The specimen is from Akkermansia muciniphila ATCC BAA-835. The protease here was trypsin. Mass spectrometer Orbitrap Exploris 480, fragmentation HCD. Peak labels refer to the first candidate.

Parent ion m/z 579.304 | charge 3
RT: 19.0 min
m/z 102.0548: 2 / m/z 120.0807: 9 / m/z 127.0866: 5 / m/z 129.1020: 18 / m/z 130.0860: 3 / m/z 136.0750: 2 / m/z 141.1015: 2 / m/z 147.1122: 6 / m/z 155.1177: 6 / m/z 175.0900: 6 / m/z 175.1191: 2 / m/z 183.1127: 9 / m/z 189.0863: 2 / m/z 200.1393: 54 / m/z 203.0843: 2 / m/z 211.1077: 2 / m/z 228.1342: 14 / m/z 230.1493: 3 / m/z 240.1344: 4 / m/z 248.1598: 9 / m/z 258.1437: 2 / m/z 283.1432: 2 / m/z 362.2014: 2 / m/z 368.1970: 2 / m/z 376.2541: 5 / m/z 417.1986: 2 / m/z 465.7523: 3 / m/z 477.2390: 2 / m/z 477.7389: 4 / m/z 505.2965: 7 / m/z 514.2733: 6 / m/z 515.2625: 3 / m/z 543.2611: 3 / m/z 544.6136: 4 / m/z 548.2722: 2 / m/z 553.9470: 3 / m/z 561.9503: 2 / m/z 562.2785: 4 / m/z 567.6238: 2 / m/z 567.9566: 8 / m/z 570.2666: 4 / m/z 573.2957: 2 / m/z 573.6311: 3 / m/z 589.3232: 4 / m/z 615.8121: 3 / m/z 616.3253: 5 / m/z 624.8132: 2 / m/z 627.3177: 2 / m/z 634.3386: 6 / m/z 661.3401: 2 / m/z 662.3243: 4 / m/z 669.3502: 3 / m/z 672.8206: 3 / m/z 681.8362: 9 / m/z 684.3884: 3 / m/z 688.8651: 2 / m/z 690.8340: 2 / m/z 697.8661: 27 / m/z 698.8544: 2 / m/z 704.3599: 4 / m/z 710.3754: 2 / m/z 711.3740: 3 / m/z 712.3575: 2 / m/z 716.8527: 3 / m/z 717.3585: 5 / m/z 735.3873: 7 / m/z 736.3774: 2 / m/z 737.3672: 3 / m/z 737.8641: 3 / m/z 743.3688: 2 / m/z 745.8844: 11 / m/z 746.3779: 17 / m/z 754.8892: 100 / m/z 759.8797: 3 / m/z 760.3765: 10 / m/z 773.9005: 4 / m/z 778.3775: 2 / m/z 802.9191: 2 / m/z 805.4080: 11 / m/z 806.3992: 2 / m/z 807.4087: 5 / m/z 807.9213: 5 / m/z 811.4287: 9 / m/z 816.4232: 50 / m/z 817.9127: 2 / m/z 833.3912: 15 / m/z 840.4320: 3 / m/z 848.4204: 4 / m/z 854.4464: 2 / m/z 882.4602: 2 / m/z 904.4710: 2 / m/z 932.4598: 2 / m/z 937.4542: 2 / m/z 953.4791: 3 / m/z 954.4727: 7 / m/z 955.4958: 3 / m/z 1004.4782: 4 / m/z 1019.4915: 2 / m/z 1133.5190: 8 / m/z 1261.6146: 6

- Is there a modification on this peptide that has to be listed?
  No, none to report.

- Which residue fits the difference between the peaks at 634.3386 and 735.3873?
  A difference of 101.0487 is observed; it matches threonine (T), residue mass 101.0477.

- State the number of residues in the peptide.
  It has 15 residues.

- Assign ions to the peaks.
  102.05: immonium E
120.08: immonium F
129.10: y(1)-H2O
130.09: y(1)-NH3
147.11: y(1)
200.14: a(2)
211.11: b(2)-NH3
228.13: b(2)
230.15: y(2)-H2O
240.13: internal-EK-H2O
248.16: y(2)
258.14: internal-EK
368.20: y(6)++
376.25: y(3)
505.30: y(4)
573.30: p-H2O+++
573.63: p-NH3+++
616.33: y(5)-H2O
634.34: y(5)
669.35: y(11)++
688.87: y(12)-H2O++
697.87: y(12)++
735.39: y(6)
745.88: y(13)-H2O++
746.38: y(13)-NH3++
754.89: y(13)++
802.92: y(14)-NH3++
811.43: y(14)++
854.45: b(8)
882.46: y(7)

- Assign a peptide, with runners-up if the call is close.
  NLNGLRGEFTEEKTK
ID confidence: confident

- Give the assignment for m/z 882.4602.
  The ion y(7) gives the peak at m/z 882.4602; it corresponds to the last 7 residues (FTEEKTK), charge 1+.

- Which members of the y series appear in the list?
  y1, y2, y3, y4, y5, y6, y7, y11, y12, y13 and y14.

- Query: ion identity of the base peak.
  Ion: y(13)++. m/z: 754.8892. Corresponds to the last 13 residues (NGLRGEFTEEKTK), charge 2+.

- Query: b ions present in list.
  b2 and b8.